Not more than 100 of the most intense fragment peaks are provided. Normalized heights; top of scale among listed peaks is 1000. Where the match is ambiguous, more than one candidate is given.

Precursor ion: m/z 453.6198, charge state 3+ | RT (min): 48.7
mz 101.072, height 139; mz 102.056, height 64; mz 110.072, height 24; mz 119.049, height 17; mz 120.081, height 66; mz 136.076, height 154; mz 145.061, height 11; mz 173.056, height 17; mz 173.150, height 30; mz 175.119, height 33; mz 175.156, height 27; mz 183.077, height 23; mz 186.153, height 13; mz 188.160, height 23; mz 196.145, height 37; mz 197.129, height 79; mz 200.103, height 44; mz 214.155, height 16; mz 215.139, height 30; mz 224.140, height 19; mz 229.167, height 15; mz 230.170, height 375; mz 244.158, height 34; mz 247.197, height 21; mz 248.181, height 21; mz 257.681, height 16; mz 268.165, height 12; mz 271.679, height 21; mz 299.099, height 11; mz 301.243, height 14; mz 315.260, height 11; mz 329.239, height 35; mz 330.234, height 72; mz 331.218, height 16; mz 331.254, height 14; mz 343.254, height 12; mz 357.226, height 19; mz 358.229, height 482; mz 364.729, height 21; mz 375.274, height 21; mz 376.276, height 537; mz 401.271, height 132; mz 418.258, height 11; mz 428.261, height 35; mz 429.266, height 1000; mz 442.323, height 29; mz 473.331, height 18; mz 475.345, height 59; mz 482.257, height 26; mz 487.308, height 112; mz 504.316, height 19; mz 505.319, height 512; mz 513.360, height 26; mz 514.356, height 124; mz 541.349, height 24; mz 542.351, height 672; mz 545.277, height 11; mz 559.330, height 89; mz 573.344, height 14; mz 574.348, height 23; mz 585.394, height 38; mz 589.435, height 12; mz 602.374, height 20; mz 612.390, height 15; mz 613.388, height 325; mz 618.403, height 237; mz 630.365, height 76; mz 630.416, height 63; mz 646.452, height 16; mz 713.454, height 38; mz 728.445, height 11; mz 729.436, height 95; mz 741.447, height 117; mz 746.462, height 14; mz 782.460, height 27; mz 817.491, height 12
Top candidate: [TMT6plex]-QALAQLEK[TMT6plex] [firm, 99%]
Modifications: a TMT 6/10/11-plex tag on the N-terminus and a TMT 6/10/11-plex tag on K8 | Chemical formula: C55[13C]8H109N13[15N]2O17 | Calculated mass: 1357.8335 Da | Precursor mass error: +3.0 ppm | Matched intensity: 78% | Cleavages seen: 7 of 7 | Measured neutral mass: 1357.838 Da | Stretches of unproven order: none
Peaks accounted for:
101.07  immonium Q
102.06  immonium E
200.10  internal-AQ
230.17  intact tag
244.16  y2-H2O(2+)
330.23  a1
358.23  b1
364.73  y4-H2O(2+)
376.28  y1
401.27  a2
429.27  b2
487.31  y2-H2O
505.32  y2
514.36  a3
542.35  b3
585.39  a4
613.39  b4
618.40  y3
713.45  a5
728.45  y4-H2O
729.44  y4-NH3
741.45  b5
746.46  y4

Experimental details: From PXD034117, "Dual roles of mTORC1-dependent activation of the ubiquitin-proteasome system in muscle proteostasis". The biological source of the sample is Mus musculus. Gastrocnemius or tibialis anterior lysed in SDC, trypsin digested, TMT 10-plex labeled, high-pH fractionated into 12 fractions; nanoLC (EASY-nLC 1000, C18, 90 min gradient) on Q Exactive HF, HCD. Recorded for this sample: material: skeletal muscle. Enzymatic digestion was performed using trypsin. Acquired on Q Exactive HF.